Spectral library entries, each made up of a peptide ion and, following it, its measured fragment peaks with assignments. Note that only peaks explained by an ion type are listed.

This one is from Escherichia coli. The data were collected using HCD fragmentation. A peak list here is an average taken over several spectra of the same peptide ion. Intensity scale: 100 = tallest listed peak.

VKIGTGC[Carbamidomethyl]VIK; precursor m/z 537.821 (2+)
129.102[100] <y1-18>
130.087[9] <y1-17>
147.113[12] <y1>
228.171[16] <b2>
341.255[6] <b3>
488.287[13] <y9^2+>
677.359[5] <y6>
734.386[27] <y7>
847.470[47] <y8>
Posterior probability: 0.99